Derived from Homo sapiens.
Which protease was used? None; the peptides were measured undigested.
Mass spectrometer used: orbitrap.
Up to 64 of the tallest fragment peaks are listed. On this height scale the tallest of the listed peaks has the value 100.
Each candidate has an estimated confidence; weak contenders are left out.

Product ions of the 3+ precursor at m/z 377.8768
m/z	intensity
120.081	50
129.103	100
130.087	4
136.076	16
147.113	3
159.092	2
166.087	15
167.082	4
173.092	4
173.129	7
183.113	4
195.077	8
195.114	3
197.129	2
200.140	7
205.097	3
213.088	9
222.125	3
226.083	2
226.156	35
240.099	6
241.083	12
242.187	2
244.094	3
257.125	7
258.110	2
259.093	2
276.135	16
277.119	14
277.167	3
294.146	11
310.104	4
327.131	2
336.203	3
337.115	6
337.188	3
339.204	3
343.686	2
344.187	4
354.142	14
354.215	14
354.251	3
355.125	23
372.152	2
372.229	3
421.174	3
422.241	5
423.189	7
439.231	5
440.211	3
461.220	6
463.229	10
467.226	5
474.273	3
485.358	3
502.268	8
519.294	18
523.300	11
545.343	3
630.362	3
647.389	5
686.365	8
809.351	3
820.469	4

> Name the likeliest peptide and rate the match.
* QENLKPKQF (99%)

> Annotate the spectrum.
- Imm-F, 120.08
- b3-NH3, 355.13
- y4, 519.29
- y2-H2O, 276.14
- y1, 166.09
- y2-NH3, 277.12
- int(PKQ), 354.22
- b3-H2O, 354.14
- b2-NH3, 241.08
- y2, 294.15
- y4-NH3, 502.27
- b2-H2O, 240.10
- y3, 422.24
- b4-H2O, 467.23
- y5, 647.39
- b7-H2O, 820.47
- y6-NH3 2+, 372.23
- int(KPK), 354.25
- y5-NH3, 630.36
- b3, 372.15
- b2, 258.11